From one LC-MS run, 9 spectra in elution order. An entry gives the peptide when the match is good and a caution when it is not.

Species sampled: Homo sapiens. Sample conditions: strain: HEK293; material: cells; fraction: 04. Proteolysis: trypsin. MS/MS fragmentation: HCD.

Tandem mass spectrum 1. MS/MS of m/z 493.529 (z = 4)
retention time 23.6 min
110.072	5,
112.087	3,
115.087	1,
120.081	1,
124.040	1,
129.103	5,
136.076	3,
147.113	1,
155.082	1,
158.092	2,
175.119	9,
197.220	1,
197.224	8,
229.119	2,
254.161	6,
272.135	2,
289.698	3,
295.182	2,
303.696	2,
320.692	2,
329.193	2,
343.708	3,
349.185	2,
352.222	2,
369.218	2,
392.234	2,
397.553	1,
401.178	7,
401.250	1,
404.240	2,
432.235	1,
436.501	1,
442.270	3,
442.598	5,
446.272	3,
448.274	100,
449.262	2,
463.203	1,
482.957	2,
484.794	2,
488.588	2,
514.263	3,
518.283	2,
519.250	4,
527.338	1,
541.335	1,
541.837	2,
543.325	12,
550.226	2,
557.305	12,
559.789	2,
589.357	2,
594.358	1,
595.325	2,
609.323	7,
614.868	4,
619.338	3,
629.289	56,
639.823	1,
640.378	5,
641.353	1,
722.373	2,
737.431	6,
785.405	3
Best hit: VEERDPPRRVPPPALSR (high)
Ions assigned:
110.072	5 (?),
112.087	3 (imm R-17),
115.087	1 (?),
120.081	1 (?),
124.040	1 (?),
129.103	5 (?),
136.076	3 (?),
147.113	1 (?),
155.082	1 (?),
158.092	2 (y1-17),
175.119	9 (y1),
197.220	1 (?),
197.224	8 (?),
229.119	2 (b2),
254.161	6 (int. PR),
272.135	2 (int. RD),
289.698	3 (?),
295.182	2 (?),
303.696	2 (?),
320.692	2 (y6(2+)),
329.193	2 (?),
343.708	3 (?),
349.185	2 (?),
352.222	2 (?),
369.218	2 (y7(2+)),
392.234	2 (?),
397.553	1 (?),
401.178	7 (int. ERD),
401.250	1 (?),
404.240	2 (y14(4+)),
432.235	1 (?),
436.501	1 (y15(4+)),
442.270	3 (?),
442.598	5 (?),
446.272	3 (y4),
448.274	100 (y12(3+)),
449.262	2 (?),
463.203	1 (?),
482.957	2 (?),
484.794	2 (?),
488.588	2 (?),
514.263	3 (b4),
518.283	2 (?),
519.250	4 (?),
527.338	1 (?),
541.335	1 (?),
541.837	2 (?),
543.325	12 (y5),
550.226	2 (?),
557.305	12 (?),
559.789	2 (b9-17(2+)),
589.357	2 (?),
594.358	1 (?),
595.325	2 (?),
609.323	7 (b10-17(2+)),
614.868	4 (y11-17(2+)),
619.338	3 (?),
629.289	56 (b5),
639.823	1 (?),
640.378	5 (y6),
641.353	1 (?),
722.373	2 (?),
737.431	6 (y7),
785.405	3 (?)

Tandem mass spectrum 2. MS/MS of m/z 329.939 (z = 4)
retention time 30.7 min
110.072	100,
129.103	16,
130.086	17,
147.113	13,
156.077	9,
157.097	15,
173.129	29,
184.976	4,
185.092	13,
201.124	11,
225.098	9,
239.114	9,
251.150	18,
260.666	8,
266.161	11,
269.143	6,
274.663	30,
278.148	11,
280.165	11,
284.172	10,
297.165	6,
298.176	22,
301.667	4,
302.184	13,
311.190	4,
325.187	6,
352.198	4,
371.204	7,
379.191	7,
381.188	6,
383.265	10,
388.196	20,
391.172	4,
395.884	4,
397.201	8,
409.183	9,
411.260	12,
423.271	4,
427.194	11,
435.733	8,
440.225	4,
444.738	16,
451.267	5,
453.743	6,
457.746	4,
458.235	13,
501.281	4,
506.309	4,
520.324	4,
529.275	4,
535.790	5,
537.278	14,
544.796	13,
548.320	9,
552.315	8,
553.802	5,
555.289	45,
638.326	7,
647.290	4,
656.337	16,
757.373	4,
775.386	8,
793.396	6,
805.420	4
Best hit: LPSLLHTPSSHK (high)
Ions assigned:
110.072	100 (imm H),
129.103	16 (y1-18),
130.086	17 (y1-17),
147.113	13 (y1),
156.077	9 (?),
157.097	15 (int. PS-28),
173.129	29 (int. SL-28),
184.976	4 (?),
185.092	13 (int. PS),
201.124	11 (int. SL),
225.098	9 (int. SH),
239.114	9 (int. HT),
251.150	18 (int. LH),
260.666	8 (?),
266.161	11 (y2-18),
269.143	6 (y5-18(2+)),
274.663	30 (?),
278.148	11 (y5(2+)),
280.165	11 (b3-18),
284.172	10 (y2),
297.165	6 (?),
298.176	22 (b3),
301.667	4 (y11(4+)),
302.184	13 (?),
311.190	4 (?),
325.187	6 (?),
352.198	4 (int. LHT),
371.204	7 (y3),
379.191	7 (?),
381.188	6 (?),
383.265	10 (a4),
388.196	20 (y7-18(2+)),
391.172	4 (?),
395.884	4 (?),
397.201	8 (y7(2+)),
409.183	9 (int. PSSH),
411.260	12 (b4),
423.271	4 (?),
427.194	11 (?),
435.733	8 (?),
440.225	4 (y4-18),
444.738	16 (y8-18(2+)),
451.267	5 (int. SLLH),
453.743	6 (y8(2+)),
457.746	4 (?),
458.235	13 (y4),
501.281	4 (y9-18(2+)),
506.309	4 (?),
520.324	4 (?),
529.275	4 (?),
535.790	5 (?),
537.278	14 (y5-18),
544.796	13 (y10-18(2+)),
548.320	9 (int. PSLLH),
552.315	8 (?),
553.802	5 (y10(2+)),
555.289	45 (y5),
638.326	7 (y6-18),
647.290	4 (?),
656.337	16 (y6),
757.373	4 (?),
775.386	8 (y7-18),
793.396	6 (y7),
805.420	4 (?)

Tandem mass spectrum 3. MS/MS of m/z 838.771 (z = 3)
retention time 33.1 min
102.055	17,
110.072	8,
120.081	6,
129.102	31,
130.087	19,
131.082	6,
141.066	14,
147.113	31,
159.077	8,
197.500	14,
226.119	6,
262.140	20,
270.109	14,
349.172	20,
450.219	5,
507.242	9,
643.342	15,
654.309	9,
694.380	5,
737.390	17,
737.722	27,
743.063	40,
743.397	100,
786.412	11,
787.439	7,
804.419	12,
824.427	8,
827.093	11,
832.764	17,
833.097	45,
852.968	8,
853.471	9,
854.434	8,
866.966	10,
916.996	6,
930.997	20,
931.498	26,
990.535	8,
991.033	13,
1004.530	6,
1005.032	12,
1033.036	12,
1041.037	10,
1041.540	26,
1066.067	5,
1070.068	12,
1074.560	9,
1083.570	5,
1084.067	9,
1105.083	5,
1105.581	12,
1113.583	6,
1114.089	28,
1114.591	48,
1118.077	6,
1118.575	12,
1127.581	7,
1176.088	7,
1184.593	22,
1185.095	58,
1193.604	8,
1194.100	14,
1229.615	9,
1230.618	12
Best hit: GTEPGPIRPSHRPGPPVQFGTSDK (fairly high)
Ions assigned:
102.055	17 (imm E),
110.072	8 (imm H),
120.081	6 (imm F),
129.102	31 (y1-18),
130.087	19 (y1-17),
131.082	6 (a2),
141.066	14 (b2-18),
147.113	31 (y1),
159.077	8 (b2),
197.500	14 (?),
226.119	6 (?),
262.140	20 (y2),
270.109	14 (b3-18),
349.172	20 (y3),
450.219	5 (y4),
507.242	9 (y5),
643.342	15 (b12(2+)),
654.309	9 (y6),
694.380	5 (?),
737.390	17 (?),
737.722	27 (?),
743.063	40 (y21(3+)),
743.397	100 (y21(3+) M+1),
786.412	11 (?),
787.439	7 (?),
804.419	12 (?),
824.427	8 (?),
827.093	11 (?),
832.764	17 (p-18(3+)),
833.097	45 (p-17(3+)),
852.968	8 (?),
853.471	9 (?),
854.434	8 (?),
866.966	10 (b17(2+)),
916.996	6 (?),
930.997	20 (b18(2+)),
931.498	26 (b18(2+) M+1),
990.535	8 (?),
991.033	13 (?),
1004.530	6 (b19(2+)),
1005.032	12 (b19(2+) M+1),
1033.036	12 (b20(2+)),
1041.037	10 (?),
1041.540	26 (?),
1066.067	5 (?),
1070.068	12 (?),
1074.560	9 (b21-18(2+)),
1083.570	5 (b21(2+)),
1084.067	9 (b21(2+) M+1),
1105.083	5 (y21-18(2+)),
1105.581	12 (y21-17(2+)),
1113.583	6 (?),
1114.089	28 (y21(2+)),
1114.591	48 (y21(2+) M+1),
1118.077	6 (b22-18(2+)),
1118.575	12 (b22-17(2+)),
1127.581	7 (?),
1176.088	7 (b23-17(2+)),
1184.593	22 (b23(2+)),
1185.095	58 (b23(2+) M+1),
1193.604	8 (?),
1194.100	14 (?),
1229.615	9 (y12),
1230.618	12 (y12 M+1)

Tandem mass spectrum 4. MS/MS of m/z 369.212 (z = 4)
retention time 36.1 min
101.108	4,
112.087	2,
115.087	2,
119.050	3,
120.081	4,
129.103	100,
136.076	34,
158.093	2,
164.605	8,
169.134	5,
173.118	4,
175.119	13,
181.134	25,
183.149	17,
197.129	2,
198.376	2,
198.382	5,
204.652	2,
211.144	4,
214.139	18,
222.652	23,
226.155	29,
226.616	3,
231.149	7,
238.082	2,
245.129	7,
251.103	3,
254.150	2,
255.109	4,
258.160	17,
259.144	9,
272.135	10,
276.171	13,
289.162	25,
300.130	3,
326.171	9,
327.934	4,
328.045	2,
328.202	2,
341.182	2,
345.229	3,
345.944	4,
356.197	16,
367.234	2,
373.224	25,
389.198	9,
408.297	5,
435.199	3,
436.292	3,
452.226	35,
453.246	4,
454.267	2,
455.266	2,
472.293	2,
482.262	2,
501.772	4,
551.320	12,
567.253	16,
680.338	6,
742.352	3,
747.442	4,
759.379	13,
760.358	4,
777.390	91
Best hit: KFPVPKPIDYNR (high)
Ions assigned:
101.108	4 (a1),
112.087	2 (imm R-17),
115.087	2 (?),
119.050	3 (?),
120.081	4 (imm F),
129.103	100 (?),
136.076	34 (imm Y),
158.093	2 (y1-17),
164.605	8 (?),
169.134	5 (int. PV-28),
173.118	4 (?),
175.119	13 (y1),
181.134	25 (?),
183.149	17 (int. PI-28),
197.129	2 (int. PV),
198.376	2 (?),
198.382	5 (?),
204.652	2 (?),
211.144	4 (int. PI),
214.139	18 (?),
222.652	23 (?),
226.155	29 (int. PK),
226.616	3 (y3(2+)),
231.149	7 (?),
238.082	2 (?),
245.129	7 (int. FP),
251.103	3 (?),
254.150	2 (?),
255.109	4 (?),
258.160	17 (b2-18),
259.144	9 (b2-17),
272.135	10 (y2-17),
276.171	13 (b2),
289.162	25 (y2),
300.130	3 (?),
326.171	9 (int. PID),
327.934	4 (?),
328.045	2 (?),
328.202	2 (?),
341.182	2 (?),
345.229	3 (a3),
345.944	4 (?),
356.197	16 (b3-17),
367.234	2 (?),
373.224	25 (b3),
389.198	9 (y6(2+)),
408.297	5 (?),
435.199	3 (y3-17),
436.292	3 (int. PKPI),
452.226	35 (y3),
453.246	4 (y7(2+)),
454.267	2 (int. KPID),
455.266	2 (b4-17),
472.293	2 (b4),
482.262	2 (?),
501.772	4 (y8(2+)),
551.320	12 (int. PKPID),
567.253	16 (y4),
680.338	6 (y5),
742.352	3 (?),
747.442	4 (?),
759.379	13 (y6-18),
760.358	4 (y6-17),
777.390	91 (y6)

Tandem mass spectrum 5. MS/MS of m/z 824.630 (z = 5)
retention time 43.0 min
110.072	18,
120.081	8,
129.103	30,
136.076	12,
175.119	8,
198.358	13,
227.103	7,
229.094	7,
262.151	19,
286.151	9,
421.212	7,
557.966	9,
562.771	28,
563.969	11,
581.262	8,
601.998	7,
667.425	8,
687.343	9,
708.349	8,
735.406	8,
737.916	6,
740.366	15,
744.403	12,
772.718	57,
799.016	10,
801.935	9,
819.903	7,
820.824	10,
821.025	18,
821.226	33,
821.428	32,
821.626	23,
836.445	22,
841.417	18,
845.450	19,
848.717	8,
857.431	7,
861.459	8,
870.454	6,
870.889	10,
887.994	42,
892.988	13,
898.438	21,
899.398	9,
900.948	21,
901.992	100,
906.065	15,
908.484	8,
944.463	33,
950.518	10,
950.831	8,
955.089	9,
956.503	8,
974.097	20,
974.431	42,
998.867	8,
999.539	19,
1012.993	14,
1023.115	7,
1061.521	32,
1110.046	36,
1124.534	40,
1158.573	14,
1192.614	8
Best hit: ERPPRKPELLQEESLPPPHSSGFLGSKPEGPGPQAESR via the M+1 peak (fairly high)
Ions assigned:
110.072	18 (imm H),
120.081	8 (imm F),
129.103	30 (?),
136.076	12 (?),
175.119	8 (y1),
198.358	13 (?),
227.103	7 (int. PE),
229.094	7 (?),
262.151	19 (y2),
286.151	9 (b2),
421.212	7 (y8(2+)),
557.966	9 (?),
562.771	28 (y11(2+)),
563.969	11 (b14(3+)),
581.262	8 (?),
601.998	7 (?),
667.425	8 (?),
687.343	9 (y6),
708.349	8 (?),
735.406	8 (?),
737.916	6 (?),
740.366	15 (y22(3+)),
744.403	12 (b19(3+)),
772.718	57 (y23(3+)),
799.016	10 (?),
801.935	9 (b13(2+)),
819.903	7 (?),
820.824	10 (p-18(5+)),
821.025	18 (p-17(5+)),
821.226	33 (p-17(5+) M+1),
821.428	32 (b22(3+)),
821.626	23 (?),
836.445	22 (b14-18(2+)),
841.417	18 (y8),
845.450	19 (b14(2+)),
848.717	8 (?),
857.431	7 (y17(2+)),
861.459	8 (?),
870.454	6 (b23(3+)),
870.889	10 (?),
887.994	42 (?),
892.988	13 (b15-18(2+)),
898.438	21 (y9),
899.398	9 (?),
900.948	21 (y18(2+)),
901.992	100 (b15(2+)),
906.065	15 (?),
908.484	8 (?),
944.463	33 (y19(2+)),
950.518	10 (b16(2+)),
950.831	8 (?),
955.089	9 (?),
956.503	8 (?),
974.097	20 (?),
974.431	42 (?),
998.867	8 (b27(3+)),
999.539	19 (?),
1012.993	14 (y20(2+)),
1023.115	7 (?),
1061.521	32 (y21(2+)),
1110.046	36 (y22(2+)),
1124.534	40 (y11),
1158.573	14 (y23(2+)),
1192.614	8 (?)

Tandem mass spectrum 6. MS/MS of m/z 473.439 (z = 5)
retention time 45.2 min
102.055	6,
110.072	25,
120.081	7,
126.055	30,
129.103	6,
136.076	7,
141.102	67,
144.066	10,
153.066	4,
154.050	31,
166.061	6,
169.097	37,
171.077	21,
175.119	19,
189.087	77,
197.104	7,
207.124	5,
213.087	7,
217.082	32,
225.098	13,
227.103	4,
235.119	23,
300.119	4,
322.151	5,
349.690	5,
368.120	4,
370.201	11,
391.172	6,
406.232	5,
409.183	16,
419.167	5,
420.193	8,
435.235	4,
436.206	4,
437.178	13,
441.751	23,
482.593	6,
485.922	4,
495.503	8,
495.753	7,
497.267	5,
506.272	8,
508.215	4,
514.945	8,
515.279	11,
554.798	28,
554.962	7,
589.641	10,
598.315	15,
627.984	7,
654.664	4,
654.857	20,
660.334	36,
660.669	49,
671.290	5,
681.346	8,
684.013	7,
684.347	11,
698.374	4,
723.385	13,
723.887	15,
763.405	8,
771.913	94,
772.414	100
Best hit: SEPAPDSHPHLSPEALGYFRR (high)
Ions assigned:
102.055	6 (imm E),
110.072	25 (imm H),
120.081	7 (imm F),
126.055	30 (?),
129.103	6 (?),
136.076	7 (imm Y),
141.102	67 (int. PA-28),
144.066	10 (?),
153.066	4 (?),
154.050	31 (?),
166.061	6 (?),
169.097	37 (int. PA),
171.077	21 (?),
175.119	19 (y1),
189.087	77 (a2),
197.104	7 (int. SH-28),
207.124	5 (int. HP-28),
213.087	7 (int. PD),
217.082	32 (b2),
225.098	13 (int. SH),
227.103	4 (int. EP),
235.119	23 (int. HP),
300.119	4 (int. PDS),
322.151	5 (int. SHP),
349.690	5 (y5(2+)),
368.120	4 (?),
370.201	11 (y9(3+)),
391.172	6 (?),
406.232	5 (y6(2+)),
409.183	16 (?),
419.167	5 (?),
420.193	8 (?),
435.235	4 (int. PHLS),
436.206	4 (?),
437.178	13 (int. PDSH),
441.751	23 (y7(2+)),
482.593	6 (y12(3+)),
485.922	4 (?),
495.503	8 (?),
495.753	7 (?),
497.267	5 (y8-18(2+)),
506.272	8 (y8(2+)),
508.215	4 (?),
514.945	8 (y13(3+)),
515.279	11 (y13(3+) M+1),
554.798	28 (y9(2+)),
554.962	7 (?),
589.641	10 (y15(3+)),
598.315	15 (y10(2+)),
627.984	7 (y16(3+)),
654.664	4 (?),
654.857	20 (y11(2+)),
660.334	36 (y17(3+)),
660.669	49 (y17(3+) M+1),
671.290	5 (int. PDSHPH),
681.346	8 (y5-17),
684.013	7 (y18(3+)),
684.347	11 (y18(3+) M+1),
698.374	4 (y5),
723.385	13 (y12(2+)),
723.887	15 (y12(2+) M+1),
763.405	8 (y13-17(2+)),
771.913	94 (y13(2+)),
772.414	100 (y13(2+) M+1)

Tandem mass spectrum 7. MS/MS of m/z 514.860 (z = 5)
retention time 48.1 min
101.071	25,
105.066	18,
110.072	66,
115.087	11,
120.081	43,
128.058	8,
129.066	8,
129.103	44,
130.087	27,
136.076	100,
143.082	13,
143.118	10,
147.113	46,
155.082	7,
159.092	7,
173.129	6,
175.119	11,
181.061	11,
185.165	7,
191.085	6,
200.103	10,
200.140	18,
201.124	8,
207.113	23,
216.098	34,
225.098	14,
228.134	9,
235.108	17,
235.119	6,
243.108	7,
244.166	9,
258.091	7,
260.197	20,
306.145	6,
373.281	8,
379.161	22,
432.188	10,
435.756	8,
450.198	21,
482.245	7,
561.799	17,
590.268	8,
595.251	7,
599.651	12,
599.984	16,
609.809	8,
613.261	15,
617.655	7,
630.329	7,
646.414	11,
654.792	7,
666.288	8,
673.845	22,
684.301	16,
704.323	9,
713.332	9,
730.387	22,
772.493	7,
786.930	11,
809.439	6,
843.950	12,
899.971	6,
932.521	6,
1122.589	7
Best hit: SQYAYAAQ(deam)NLLSHHDSHSSVILK (low) / SQYAYAAQNLLSHHDSHSSVILK via the M+1 peak (very low) / SQYAYAAQN(deam)LLSHHDSHSSVILK (very low)
Ions assigned (top candidate):
101.071	25 (imm Q),
105.066	18 (?),
110.072	66 (imm H),
115.087	11 (int. AA-28),
120.081	43 (?),
128.058	8 (?),
129.066	8 (?),
129.103	44 (y1-18),
130.087	27 (y1-17),
136.076	100 (imm Y),
143.082	13 (int. AA),
143.118	10 (?),
147.113	46 (y1),
155.082	7 (?),
159.092	7 (?),
173.129	6 (int. LS-28),
175.119	11 (?),
181.061	11 (?),
185.165	7 (?),
191.085	6 (?),
200.103	10 (?),
200.140	18 (int. NL-28),
201.124	8 (int. LS),
207.113	23 (int. YA-28),
216.098	34 (b2),
225.098	14 (int. SH),
228.134	9 (int. NL),
235.108	17 (int. YA),
235.119	6 (?),
243.108	7 (?),
244.166	9 (?),
258.091	7 (?),
260.197	20 (y2),
306.145	6 (int. AYA),
373.281	8 (y3),
379.161	22 (b3),
432.188	10 (b4-18),
435.756	8 (y8(2+)),
450.198	21 (b4),
482.245	7 (?),
561.799	17 (y10(2+)),
590.268	8 (?),
595.251	7 (b5-18),
599.651	12 (?),
599.984	16 (?),
609.809	8 (?),
613.261	15 (b5),
617.655	7 (?),
630.329	7 (y11(2+)),
646.414	11 (y6),
654.792	7 (?),
666.288	8 (b6-18),
673.845	22 (y12(2+)),
684.301	16 (b6),
704.323	9 (?),
713.332	9 (?),
730.387	22 (y13(2+)),
772.493	7 (?),
786.930	11 (y14(2+)),
809.439	6 (?),
843.950	12 (y15(2+)),
899.971	6 (?),
932.521	6 (?),
1122.589	7 (y10)

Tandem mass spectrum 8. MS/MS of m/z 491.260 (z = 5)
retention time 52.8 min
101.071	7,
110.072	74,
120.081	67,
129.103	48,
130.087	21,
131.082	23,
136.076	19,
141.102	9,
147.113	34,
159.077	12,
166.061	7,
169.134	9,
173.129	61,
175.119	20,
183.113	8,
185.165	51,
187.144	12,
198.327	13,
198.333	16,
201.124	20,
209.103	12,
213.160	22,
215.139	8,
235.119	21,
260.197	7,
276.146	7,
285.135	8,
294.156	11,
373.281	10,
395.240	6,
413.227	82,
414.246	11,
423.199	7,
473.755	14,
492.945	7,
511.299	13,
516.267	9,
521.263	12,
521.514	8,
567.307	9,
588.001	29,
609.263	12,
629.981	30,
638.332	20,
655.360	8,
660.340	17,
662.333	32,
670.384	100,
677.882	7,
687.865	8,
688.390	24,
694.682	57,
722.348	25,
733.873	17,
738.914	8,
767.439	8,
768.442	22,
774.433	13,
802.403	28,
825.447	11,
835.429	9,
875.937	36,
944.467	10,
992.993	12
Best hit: VLSAPPHFHFGQ(deam)TNRTPEFLR (fairly high) / VLSAPPHFHFGQTN(deam)RTPEFLR (very low)
These differ only in where the modification sits.
Ions assigned (top candidate):
101.071	7 (?),
110.072	74 (imm H),
120.081	67 (imm F),
129.103	48 (?),
130.087	21 (?),
131.082	23 (?),
136.076	19 (?),
141.102	9 (?),
147.113	34 (?),
159.077	12 (?),
166.061	7 (?),
169.134	9 (?),
173.129	61 (?),
175.119	20 (y1),
183.113	8 (?),
185.165	51 (a2),
187.144	12 (?),
198.327	13 (?),
198.333	16 (?),
201.124	20 (?),
209.103	12 (?),
213.160	22 (b2),
215.139	8 (?),
235.119	21 (?),
260.197	7 (?),
276.146	7 (?),
285.135	8 (?),
294.156	11 (?),
373.281	10 (?),
395.240	6 (?),
413.227	82 (?),
414.246	11 (?),
423.199	7 (?),
473.755	14 (?),
492.945	7 (?),
511.299	13 (?),
516.267	9 (?),
521.263	12 (?),
521.514	8 (?),
567.307	9 (?),
588.001	29 (?),
609.263	12 (?),
629.981	30 (y15(3+)),
638.332	20 (?),
655.360	8 (?),
660.340	17 (?),
662.333	32 (y16(3+)),
670.384	100 (?),
677.882	7 (?),
687.865	8 (?),
688.390	24 (?),
694.682	57 (y17(3+)),
722.348	25 (?),
733.873	17 (y12(2+)),
738.914	8 (?),
767.439	8 (?),
768.442	22 (?),
774.433	13 (?),
802.403	28 (y13(2+)),
825.447	11 (?),
835.429	9 (?),
875.937	36 (y14(2+)),
944.467	10 (y15(2+)),
992.993	12 (y16(2+))

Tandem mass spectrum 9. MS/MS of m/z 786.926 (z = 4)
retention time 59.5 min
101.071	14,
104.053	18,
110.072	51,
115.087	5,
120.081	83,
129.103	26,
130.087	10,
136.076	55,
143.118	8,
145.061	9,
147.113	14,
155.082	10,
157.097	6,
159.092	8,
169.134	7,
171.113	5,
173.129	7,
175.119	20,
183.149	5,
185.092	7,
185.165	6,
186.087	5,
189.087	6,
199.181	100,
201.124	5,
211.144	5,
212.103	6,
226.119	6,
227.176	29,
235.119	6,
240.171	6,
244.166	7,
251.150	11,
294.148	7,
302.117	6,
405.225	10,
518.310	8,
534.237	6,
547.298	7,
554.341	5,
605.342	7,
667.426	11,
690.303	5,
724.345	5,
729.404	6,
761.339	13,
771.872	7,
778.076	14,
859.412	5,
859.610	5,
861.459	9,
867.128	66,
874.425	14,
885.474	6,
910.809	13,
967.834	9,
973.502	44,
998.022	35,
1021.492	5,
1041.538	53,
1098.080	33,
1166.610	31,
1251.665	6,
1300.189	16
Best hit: LISTMPGIHLSPEQQQQQLQSLREQVR (fairly high)
Ions assigned:
101.071	14 (imm Q),
104.053	18 (imm M),
110.072	51 (imm H),
115.087	5 (?),
120.081	83 (?),
129.103	26 (?),
130.087	10 (?),
136.076	55 (?),
143.118	8 (int. GI-28),
145.061	9 (?),
147.113	14 (?),
155.082	10 (int. PG),
157.097	6 (int. SP-28),
159.092	8 (?),
169.134	7 (?),
171.113	5 (int. GI),
173.129	7 (int. IS-28),
175.119	20 (y1),
183.149	5 (?),
185.092	7 (int. SP),
185.165	6 (?),
186.087	5 (?),
189.087	6 (int. ST),
199.181	100 (a2),
201.124	5 (int. IS),
211.144	5 (?),
212.103	6 (?),
226.119	6 (?),
227.176	29 (b2),
235.119	6 (?),
240.171	6 (?),
244.166	7 (?),
251.150	11 (int. IH),
294.148	7 (?),
302.117	6 (?),
405.225	10 (int. PGIH),
518.310	8 (int. PGIHL),
534.237	6 (?),
547.298	7 (?),
554.341	5 (?),
605.342	7 (int. PGIHLS),
667.426	11 (?),
690.303	5 (?),
724.345	5 (?),
729.404	6 (?),
761.339	13 (?),
771.872	7 (?),
778.076	14 (y19(3+)),
859.412	5 (?),
859.610	5 (?),
861.459	9 (?),
867.128	66 (y22(3+)),
874.425	14 (?),
885.474	6 (?),
910.809	13 (y23(3+)),
967.834	9 (?),
973.502	44 (y25(3+)),
998.022	35 (y16(2+)),
1021.492	5 (?),
1041.538	53 (y17(2+)),
1098.080	33 (y18(2+)),
1166.610	31 (y19(2+)),
1251.665	6 (y21(2+)),
1300.189	16 (y22(2+))